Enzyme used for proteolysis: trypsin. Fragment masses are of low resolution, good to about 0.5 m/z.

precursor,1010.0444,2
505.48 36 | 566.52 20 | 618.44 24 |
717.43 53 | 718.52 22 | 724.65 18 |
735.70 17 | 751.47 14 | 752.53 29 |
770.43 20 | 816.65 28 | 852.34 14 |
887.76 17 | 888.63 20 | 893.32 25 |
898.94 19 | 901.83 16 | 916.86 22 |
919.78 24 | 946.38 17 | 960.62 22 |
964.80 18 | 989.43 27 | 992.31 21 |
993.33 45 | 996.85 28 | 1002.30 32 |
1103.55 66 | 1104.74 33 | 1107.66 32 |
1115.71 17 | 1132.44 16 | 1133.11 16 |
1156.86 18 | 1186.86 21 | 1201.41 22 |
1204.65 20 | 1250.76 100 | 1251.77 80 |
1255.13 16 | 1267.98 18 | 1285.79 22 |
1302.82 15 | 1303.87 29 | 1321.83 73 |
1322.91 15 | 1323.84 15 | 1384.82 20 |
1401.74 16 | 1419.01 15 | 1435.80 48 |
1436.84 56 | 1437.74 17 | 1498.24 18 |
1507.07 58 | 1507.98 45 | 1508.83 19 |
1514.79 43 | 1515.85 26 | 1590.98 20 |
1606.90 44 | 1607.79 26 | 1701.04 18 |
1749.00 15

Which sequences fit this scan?
1) VAGSVVANAFTDAVVIDATAK 99%

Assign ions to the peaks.
505.48,y5
566.52,b7-H2O
618.44,y6
717.43,y7
718.52,y7 iso1
751.47,b9-H2O
752.53,b9-NH3
816.65,y8
887.76,y9 or y18-H2O++
960.62,y20++
1103.55,y11
1104.74,y11 iso1
1115.71,b12-NH3
1132.44,b12
1250.76,y12
1251.77,y12 iso1
1285.79,b14-NH3
1302.82,b14
1321.83,y13
1322.91,y13 iso1
1384.82,b15-NH3
1401.74,b15
1435.80,y14
1507.07,y15
1507.98,y15 iso1
1514.79,b16
1515.85,b16 iso1
1701.04,b18

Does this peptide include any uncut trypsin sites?
None present.